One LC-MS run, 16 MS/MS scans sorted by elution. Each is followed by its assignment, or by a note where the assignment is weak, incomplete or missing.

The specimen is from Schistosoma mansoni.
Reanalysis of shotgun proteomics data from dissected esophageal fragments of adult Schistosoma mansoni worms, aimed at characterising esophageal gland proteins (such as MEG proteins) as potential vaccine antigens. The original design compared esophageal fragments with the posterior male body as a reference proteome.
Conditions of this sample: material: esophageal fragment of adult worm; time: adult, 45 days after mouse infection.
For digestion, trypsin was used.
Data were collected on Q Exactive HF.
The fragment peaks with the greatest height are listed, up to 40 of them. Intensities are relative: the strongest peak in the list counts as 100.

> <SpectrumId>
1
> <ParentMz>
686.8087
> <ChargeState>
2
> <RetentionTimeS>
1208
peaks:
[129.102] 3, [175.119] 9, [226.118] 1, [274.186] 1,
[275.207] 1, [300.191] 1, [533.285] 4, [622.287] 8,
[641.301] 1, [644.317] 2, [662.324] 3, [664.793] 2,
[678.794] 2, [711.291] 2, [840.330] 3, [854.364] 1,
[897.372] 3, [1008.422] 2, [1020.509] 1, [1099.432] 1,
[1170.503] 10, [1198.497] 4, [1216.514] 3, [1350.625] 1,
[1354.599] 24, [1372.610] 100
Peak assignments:
175.12,y(1) +R
274.19,y(2) +V
533.29,y(4) +VC[+57.0215]
662.32,y(5) +E
1020.51,y(8) +KTE
711.29,b(6)
840.33,b(7) +E
1099.43,b(9) +VC[+57.0215]
1198.50,b(10) +V
644.32,y(5)-H2O
1170.50,a(10)
1372.61,precursor
Candidate peptides:
  ESNKTEEVC[+57.0215]VR with a sodium ion in place of a proton (+21.982 Da); the site is not settled (90%)

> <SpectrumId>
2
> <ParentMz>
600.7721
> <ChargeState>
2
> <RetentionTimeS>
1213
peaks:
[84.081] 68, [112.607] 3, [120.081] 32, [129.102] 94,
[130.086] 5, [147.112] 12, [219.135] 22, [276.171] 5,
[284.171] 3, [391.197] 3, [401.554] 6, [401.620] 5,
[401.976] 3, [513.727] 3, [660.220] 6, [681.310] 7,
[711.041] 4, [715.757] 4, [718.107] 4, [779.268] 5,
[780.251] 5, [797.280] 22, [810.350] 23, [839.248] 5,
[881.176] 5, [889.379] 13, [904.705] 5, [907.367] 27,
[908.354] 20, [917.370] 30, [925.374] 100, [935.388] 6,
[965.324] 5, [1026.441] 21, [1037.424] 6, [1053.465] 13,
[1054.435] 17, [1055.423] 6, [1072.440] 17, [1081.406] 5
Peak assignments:
147.11,y(1) +K
284.17,y(2) +H
810.35,y(6)
925.37,y(7) +D
1053.47,y(8) +K
276.17,b(2) +FK
391.20,b(3) +D
917.37,b(7)
1054.44,b(8) +H
129.10,y(1)-H2O
130.09,y(1)-NH3
907.37,y(7)-H2O
908.35,y(7)-NH3
889.38,a(7)
1026.44,a(8)
84.08,immonium K-NH3
120.08,immonium F
Candidate peptides:
  FKDENFNHK with a sodium ion in place of a proton (+21.982 Da); the site is not settled (90%)

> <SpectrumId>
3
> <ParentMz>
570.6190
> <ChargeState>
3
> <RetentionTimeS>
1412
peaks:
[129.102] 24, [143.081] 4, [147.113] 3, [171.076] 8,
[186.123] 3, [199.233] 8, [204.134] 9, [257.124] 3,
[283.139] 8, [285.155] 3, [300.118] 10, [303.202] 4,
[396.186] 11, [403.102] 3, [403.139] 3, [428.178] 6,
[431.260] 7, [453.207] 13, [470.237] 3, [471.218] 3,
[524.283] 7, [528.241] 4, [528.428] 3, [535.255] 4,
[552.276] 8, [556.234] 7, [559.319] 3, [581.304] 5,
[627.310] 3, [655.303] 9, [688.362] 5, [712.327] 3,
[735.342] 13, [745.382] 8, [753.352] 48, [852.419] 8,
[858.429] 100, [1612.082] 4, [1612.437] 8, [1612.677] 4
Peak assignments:
147.11,y(1) +K
204.13,y(2) +G
303.20,y(3) +V
431.26,y(5) +GA
559.32,y(6) +Q
688.36,y(7) +E
745.38,y(8) +G
858.43,y(9) +P[+15.9949]
471.22,b(5)
753.35,b(8) +PQG
852.42,b(9) +V
129.10,y(1)-H2O
186.12,y(2)-H2O
283.14,b(3)-H2O
396.19,b(4)-H2O
453.21,b(5)-H2O
735.34,b(8)-H2O
143.08,P[+15.9949]G-CO internal
171.08,P[+15.9949]G internal
257.12,QGA internal
285.16,QGV internal
300.12,P[+15.9949]GE internal
428.18,P[+15.9949]GEQ internal
552.28,P[+15.9949]GPQGV internal
556.23,P[+15.9949]GEQGA internal
Candidate peptides:
  DGKP[+15.9949]GPQGVP[+15.9949]GEQGAVGK (70%)

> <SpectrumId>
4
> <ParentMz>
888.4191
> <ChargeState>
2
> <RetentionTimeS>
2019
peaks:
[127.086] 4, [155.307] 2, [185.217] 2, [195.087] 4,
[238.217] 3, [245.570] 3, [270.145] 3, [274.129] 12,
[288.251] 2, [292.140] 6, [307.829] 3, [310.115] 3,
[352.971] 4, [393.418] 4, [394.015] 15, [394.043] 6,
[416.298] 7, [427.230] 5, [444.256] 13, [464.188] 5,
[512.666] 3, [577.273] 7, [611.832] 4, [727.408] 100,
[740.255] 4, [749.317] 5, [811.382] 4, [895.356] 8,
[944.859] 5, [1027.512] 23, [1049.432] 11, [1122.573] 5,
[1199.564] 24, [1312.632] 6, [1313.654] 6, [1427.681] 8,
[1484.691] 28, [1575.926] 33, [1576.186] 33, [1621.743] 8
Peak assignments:
444.26,y(4)
727.41,y(7) +P[+15.9949]GL
1027.51,y(10) +QGD
1199.56,y(12) +GD
1312.63,y(13) +I
1427.68,y(14) +D
1484.69,y(15) +G
1621.74,y(16) +H
811.38,y(16)²⁺
292.14,b(3) +GPH
464.19,b(5) +GD
577.27,b(6) +I
749.32,b(8) +GD
1049.43,b(11) +QGD
427.23,y(4)-NH3
274.13,b(3)-H2O
127.09,a(2)
195.09,HG internal
270.15,P[+15.9949]GV internal
310.12,HGD internal
Candidate peptides:
  GPHGDIGDQGDP[+15.9949]GLP[+15.9949]GVR (40%)

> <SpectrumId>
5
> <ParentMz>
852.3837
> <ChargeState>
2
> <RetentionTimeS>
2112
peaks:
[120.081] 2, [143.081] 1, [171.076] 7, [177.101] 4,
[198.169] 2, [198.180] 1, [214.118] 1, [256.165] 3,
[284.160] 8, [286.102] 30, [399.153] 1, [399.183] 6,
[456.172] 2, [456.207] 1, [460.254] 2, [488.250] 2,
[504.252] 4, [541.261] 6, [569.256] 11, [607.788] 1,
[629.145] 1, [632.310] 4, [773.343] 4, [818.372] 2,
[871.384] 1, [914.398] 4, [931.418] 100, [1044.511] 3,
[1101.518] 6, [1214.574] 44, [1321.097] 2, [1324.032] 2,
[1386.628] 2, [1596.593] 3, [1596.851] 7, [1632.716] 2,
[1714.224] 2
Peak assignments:
504.25,y(5)
632.31,y(6) +Q
818.37,y(8) +GE
931.42,y(9) +P[+15.9949]
1044.51,y(10) +L
1101.52,y(11) +G
1214.57,y(12) +P[+15.9949]
607.79,y(12)²⁺
1386.63,y(14) +GD
773.34,b(8)
914.40,y(9)-NH3
177.10,a(2)
143.08,P[+15.9949]G-CO internal
171.08,P[+15.9949]G internal
284.16,P[+15.9949]GL internal
286.10,P[+15.9949]GD internal
399.15,P[+15.9949]GDP[+15.9949] internal
456.17,P[+15.9949]GDP[+15.9949]G internal
569.26,P[+15.9949]GDP[+15.9949]GL internal
120.08,immonium F
Candidate peptides:
  GFP[+15.9949]GDP[+15.9949]GLP[+15.9949]GEQGSQGR (70%)

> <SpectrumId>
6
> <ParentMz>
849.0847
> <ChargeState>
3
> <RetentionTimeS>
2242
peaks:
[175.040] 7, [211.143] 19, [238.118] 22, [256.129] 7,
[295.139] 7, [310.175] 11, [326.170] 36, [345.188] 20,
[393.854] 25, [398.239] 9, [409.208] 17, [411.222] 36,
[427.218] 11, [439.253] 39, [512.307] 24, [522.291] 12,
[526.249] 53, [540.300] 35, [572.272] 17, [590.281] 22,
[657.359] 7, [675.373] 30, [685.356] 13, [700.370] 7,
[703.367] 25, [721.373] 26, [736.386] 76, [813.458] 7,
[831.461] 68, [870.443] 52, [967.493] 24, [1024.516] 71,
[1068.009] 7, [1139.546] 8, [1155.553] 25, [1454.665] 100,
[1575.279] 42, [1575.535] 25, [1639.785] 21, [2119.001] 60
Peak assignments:
345.19,y(3) +P[+15.9949]GR
700.37,y(7)
870.44,y(9) +P[+15.9949]G
967.49,y(10) +P
1024.52,y(11) +G
1155.55,y(12) +M
1454.67,y(15) +P[+15.9949]GE
1639.79,y(17) +GK
1139.55,y(24)²⁺
238.12,GPT-H2O internal
256.13,GPT internal
398.24,VGKP[+15.9949] internal
Candidate peptides:
  IGPTGPP[+15.9949]GNVGKP[+15.9949]GEMGPP[+15.9949]GNAGLP[+15.9949]GR (35%)

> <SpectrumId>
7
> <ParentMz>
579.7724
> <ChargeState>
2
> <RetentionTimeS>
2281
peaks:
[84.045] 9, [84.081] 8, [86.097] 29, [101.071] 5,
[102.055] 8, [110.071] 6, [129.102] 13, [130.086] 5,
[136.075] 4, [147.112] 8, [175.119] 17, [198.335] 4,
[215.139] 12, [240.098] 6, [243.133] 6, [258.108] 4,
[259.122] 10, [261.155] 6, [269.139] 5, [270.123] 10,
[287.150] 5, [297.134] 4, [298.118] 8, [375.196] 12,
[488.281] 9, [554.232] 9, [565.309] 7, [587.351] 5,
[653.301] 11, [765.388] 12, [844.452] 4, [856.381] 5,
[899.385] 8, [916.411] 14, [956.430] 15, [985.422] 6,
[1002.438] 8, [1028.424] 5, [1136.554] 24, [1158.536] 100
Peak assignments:
175.12,y(1) +R
565.31,y(5)
765.39,y(7) +AE
916.41,y(8) +E[+21.9819]
243.13,b(2) +LE
899.39,y(8)-NH3
1028.42,y(9)-NH3
215.14,a(2)
1158.54,precursor
84.05,immonium E-H2O
86.10,immonium L/I
102.06,immonium E
Candidate peptides:
  LEEAEAFATR with a sodium ion in place of a proton (+21.982 Da) (unlocalised) (40%)

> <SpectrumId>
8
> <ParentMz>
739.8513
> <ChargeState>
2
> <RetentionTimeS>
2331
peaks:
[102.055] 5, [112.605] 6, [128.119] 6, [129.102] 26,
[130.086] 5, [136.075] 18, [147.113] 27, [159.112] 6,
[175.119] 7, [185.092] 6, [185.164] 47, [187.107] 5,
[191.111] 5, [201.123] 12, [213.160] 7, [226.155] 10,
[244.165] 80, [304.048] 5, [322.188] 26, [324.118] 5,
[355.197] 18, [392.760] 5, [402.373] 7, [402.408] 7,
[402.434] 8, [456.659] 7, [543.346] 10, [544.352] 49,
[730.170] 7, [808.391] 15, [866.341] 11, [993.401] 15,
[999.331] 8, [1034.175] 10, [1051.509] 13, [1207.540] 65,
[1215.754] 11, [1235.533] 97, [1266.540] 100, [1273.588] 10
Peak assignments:
147.11,y(1) +K
244.17,y(2) +P
1266.54,y(11)
213.16,b(2) +VI
993.40,b(9)
1235.53,b(11) +IE
129.10,y(1)-H2O
130.09,y(1)-NH3
226.16,y(2)-H2O
355.20,y(3)-H2O
185.16,a(2)
1207.54,a(11)
102.06,immonium E
Candidate peptides:
  VIGEAEENEIEPK with a sodium ion in place of a proton (+21.982 Da); the site is not settled (40%)

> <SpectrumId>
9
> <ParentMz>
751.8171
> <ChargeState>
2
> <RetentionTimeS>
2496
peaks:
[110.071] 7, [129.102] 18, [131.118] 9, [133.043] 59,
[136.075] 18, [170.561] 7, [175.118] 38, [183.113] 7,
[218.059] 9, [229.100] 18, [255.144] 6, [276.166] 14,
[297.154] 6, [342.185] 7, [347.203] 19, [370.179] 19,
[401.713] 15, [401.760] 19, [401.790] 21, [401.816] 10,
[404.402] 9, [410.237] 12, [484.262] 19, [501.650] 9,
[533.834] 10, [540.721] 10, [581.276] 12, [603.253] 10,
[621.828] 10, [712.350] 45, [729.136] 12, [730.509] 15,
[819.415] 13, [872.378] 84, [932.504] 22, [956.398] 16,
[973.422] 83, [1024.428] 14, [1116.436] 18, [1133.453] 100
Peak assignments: none
Candidate peptides: unassigned

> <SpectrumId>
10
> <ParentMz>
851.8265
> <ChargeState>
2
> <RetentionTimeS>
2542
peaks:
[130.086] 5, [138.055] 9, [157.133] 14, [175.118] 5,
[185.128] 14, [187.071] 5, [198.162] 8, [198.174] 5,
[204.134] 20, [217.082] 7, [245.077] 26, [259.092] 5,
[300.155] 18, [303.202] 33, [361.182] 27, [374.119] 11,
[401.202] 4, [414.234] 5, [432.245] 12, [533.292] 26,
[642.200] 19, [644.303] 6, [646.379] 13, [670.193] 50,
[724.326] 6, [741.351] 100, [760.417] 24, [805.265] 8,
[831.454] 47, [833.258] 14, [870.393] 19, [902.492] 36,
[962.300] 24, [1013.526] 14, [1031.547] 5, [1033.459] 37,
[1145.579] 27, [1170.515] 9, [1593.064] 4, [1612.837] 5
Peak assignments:
175.12,y(1) +R
361.18,y(3) +EG
644.30,y(6) +PAD
741.35,y(7) +P
870.39,y(8) +E
1033.46,y(9) +Y
1170.52,y(10) +H
670.19,b(5)
833.26,b(6) +Y
962.30,b(7) +E
724.33,y(7)-NH3
642.20,a(5)
805.27,a(6)
187.07,AD internal
217.08,DE-CO internal
245.08,DE internal
Candidate peptides:
  C[+39.9949]EMEHYEPPADEGR (70%)

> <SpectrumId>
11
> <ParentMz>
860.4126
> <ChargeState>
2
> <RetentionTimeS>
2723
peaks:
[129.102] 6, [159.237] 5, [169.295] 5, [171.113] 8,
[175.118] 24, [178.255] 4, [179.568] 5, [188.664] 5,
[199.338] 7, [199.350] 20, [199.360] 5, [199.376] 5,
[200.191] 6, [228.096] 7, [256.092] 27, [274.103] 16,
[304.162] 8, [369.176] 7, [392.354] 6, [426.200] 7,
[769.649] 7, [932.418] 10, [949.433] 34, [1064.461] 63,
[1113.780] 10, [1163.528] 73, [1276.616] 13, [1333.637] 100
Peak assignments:
175.12,y(1) +R
304.16,y(2) +E
949.43,y(8)
1064.46,y(9) +D
1163.53,y(10) +V
1276.62,y(11) +L
1333.64,y(12) +G
274.10,b(3) +N[+0.9840]GT
256.09,b(3)-H2O
369.18,b(4)-H2O
426.20,b(5)-H2O
171.11,IG internal
Candidate peptides:
  N[+0.9840]GTIGLVDNNNTTTER (90%)

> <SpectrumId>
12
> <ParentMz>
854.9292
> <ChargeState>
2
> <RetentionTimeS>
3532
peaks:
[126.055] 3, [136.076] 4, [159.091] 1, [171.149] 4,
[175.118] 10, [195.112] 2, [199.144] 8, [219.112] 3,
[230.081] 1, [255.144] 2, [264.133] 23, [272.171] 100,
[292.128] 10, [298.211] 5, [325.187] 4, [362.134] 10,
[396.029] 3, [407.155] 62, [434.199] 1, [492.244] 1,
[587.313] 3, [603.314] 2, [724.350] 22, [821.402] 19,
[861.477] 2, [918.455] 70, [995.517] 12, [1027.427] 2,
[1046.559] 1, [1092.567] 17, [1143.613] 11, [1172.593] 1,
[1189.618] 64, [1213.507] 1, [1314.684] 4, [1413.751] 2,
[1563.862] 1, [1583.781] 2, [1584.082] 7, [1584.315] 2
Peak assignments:
175.12,y(1) +R
272.17,y(2) +P
587.31,y(5) +ISD
995.52,y(9)
1092.57,y(10) +P
1189.62,y(11) +P
292.13,b(2) +[+57.0215]-AY
407.16,b(3) +D
255.14,y(2)-NH3
1172.59,y(11)-NH3
264.13,a(2)
195.11,PP internal
603.31,PPPPVD internal
136.08,immonium Y
Candidate peptides:
  [+57.0215]-AYDIPPPPVDISDPR (70%)

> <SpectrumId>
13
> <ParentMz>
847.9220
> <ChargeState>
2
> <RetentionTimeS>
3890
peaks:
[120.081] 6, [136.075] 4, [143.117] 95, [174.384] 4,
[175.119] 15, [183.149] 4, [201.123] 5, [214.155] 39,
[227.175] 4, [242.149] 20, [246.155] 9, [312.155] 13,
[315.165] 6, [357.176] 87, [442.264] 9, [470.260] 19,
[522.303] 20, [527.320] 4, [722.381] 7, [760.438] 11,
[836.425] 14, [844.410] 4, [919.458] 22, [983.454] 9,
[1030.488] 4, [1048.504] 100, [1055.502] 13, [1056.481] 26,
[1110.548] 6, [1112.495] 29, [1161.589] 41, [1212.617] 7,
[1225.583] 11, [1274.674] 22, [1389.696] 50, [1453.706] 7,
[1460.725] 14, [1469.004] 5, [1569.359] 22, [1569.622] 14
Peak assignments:
175.12,y(1) +R
246.16,y(2) +A
522.30,y(4) +YI
722.38,y(6) +AE
836.43,y(7) +N
983.45,y(8) +M[+15.9949]
1112.50,y(9) +E
1225.58,y(10) +I
1453.71,y(12) +DL
242.15,b(2) +[+57.0215]-LA
357.18,b(3) +D
470.26,b(4) +L
919.46,y(8)-CH4SO
1048.50,y(9)-CH4SO
1161.59,y(10)-CH4SO
1274.67,y(11)-CH4SO
1389.70,y(12)-CH4SO
1460.73,y(13)-CH4SO
143.12,a(1)
214.16,a(2)
442.26,a(4)
227.18,LI internal
136.08,immonium Y
Candidate peptides:
  [+57.0215]-LADLIEM[+15.9949]NAEYIAR (70%)

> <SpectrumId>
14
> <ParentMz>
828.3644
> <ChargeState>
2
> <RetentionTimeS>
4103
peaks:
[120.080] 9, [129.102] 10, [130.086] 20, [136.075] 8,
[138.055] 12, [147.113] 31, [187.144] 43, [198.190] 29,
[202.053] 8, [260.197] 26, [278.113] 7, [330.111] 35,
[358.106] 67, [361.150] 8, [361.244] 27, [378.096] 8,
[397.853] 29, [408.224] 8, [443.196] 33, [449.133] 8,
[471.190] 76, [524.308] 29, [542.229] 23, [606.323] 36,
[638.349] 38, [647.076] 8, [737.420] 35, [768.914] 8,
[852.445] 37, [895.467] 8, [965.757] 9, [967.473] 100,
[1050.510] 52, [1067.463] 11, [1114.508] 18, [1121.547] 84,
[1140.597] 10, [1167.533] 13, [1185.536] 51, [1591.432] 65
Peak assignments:
147.11,y(1) +K
260.20,y(2) +I
361.24,y(3) +T
524.31,y(4) +Y
638.35,y(5) +N
737.42,y(6) +V
852.45,y(7) +D
967.47,y(8) +D
1114.51,y(9) +M[+15.9949]
1185.54,y(10) +A
358.11,b(3) +C[+39.9949]DV
471.19,b(4) +L
542.23,b(5) +A
129.10,y(1)-H2O
130.09,y(1)-NH3
1050.51,y(9)-CH4SO
1121.55,y(10)-CH4SO
1167.53,y(10)-H2O
330.11,a(3)
443.20,a(4)
278.11,NY internal
378.10,M[+15.9949]DD internal
449.13,AM[+15.9949]DD internal
136.08,immonium Y
Candidate peptides:
  C[+39.9949]DVLAM[+15.9949]DDVNYTIK (70%)

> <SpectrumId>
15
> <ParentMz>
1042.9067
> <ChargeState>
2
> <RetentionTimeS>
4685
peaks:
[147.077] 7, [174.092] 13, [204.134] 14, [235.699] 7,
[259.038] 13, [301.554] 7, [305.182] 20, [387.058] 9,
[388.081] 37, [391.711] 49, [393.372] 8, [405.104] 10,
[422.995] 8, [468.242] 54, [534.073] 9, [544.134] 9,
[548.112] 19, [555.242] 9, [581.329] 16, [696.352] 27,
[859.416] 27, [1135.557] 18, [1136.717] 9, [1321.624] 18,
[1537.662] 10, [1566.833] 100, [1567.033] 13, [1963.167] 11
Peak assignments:
204.13,y(2) +GK
305.18,y(3) +T
468.24,y(4) +Y
581.33,y(5) +I
696.35,y(6) +D
859.42,y(7) +Y
1135.56,y(9) +YI
1321.62,y(11) +GE
259.04,b(2) +C[+39.9949]D
388.08,b(3) +E
548.11,b(4) +C[+57.0215]
405.10,DEC[+57.0215] internal
555.24,YIYD internal
Candidate peptides:
  C[+39.9949]DEC[+57.0215]SEGEYIYDIYTGK (75%)

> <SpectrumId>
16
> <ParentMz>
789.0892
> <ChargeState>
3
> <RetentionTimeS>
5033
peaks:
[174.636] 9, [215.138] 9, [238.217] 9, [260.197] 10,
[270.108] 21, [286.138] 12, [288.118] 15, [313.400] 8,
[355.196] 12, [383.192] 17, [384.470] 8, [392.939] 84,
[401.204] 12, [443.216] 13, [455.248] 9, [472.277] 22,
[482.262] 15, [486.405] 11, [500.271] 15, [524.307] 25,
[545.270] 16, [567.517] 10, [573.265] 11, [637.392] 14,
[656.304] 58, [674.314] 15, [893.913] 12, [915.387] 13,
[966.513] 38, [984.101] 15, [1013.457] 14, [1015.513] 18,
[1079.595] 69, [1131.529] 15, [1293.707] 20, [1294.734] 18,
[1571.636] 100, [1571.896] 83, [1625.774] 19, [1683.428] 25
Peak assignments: none
Candidate peptides: unknown